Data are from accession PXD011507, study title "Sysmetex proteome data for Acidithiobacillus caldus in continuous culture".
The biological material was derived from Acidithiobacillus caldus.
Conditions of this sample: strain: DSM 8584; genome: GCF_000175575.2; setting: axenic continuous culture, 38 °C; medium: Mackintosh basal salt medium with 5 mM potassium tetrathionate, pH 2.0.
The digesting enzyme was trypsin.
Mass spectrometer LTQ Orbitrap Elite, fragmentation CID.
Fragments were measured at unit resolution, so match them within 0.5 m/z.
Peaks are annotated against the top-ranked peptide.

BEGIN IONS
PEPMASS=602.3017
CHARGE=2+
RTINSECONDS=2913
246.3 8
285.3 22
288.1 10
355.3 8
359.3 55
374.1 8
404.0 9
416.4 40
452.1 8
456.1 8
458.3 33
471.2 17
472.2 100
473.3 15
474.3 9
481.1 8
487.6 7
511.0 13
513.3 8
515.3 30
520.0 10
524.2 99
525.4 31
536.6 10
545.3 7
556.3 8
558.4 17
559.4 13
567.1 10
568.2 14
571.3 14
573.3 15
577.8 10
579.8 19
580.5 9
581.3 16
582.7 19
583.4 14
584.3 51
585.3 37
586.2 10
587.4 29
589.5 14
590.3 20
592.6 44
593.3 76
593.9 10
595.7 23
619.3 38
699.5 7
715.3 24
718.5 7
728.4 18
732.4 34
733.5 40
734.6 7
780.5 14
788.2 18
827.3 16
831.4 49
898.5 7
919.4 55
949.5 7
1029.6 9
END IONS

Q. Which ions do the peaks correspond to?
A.
472.2 → y4
524.2 → y8^2
593.3 → p-18^2
919.4 → y7
733.5 → y6
619.3 → y5
732.4 → b6
715.3 → b6-17
285.3 → b3
471.2 → b4
473.3 → y4 13C
568.2 → b5-17
246.3 → y2
734.6 → y6 13C

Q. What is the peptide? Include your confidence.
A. GVQWNFPEAR
Confidence: very strong, 99%

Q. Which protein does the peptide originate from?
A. TetH (tetH, A4ZV25), residues 103 to 112.